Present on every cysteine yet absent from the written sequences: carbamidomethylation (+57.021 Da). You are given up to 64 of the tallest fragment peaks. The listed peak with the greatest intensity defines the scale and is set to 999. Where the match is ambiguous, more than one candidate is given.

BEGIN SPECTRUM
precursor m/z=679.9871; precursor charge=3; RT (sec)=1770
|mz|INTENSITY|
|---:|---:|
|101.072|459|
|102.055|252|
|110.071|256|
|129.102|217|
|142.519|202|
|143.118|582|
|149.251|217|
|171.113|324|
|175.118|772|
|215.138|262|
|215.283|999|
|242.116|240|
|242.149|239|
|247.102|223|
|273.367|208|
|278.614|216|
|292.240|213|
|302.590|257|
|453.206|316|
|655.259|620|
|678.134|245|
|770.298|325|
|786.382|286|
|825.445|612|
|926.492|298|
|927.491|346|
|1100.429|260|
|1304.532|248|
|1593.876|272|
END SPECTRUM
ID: VAQIRQEIENSDSDYDR [probable]
Mods: none | Calculated monoisotopic mass: 2036.9399 Da | Cleavages seen: 7 of 16 | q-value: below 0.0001 | Protein's organism: Mycobacterium tuberculosis | Precursor neutral mass: 2036.939 Da | Residues the ladder does not order: V1-A2, Q3-E7, E9-S11, S13-D14, Y15-D16
Peak labels: 175.118 y(1), 655.259 y(5), 825.445 b(7), 143.118 a(2), 101.072 Imm-Q, 770.298 y(6), 171.113 b(2), 453.206 y(3), 1100.429 y(9), 102.055 Imm-E

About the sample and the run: Organism: Mycobacterium tuberculosis. Conditions of this sample: material: cells; medium: Middlebrook 7H9 with OADC; extract: whole-cell lysate, in-gel trypsin digest. The digesting enzyme was trypsin. Instrument | Q Exactive.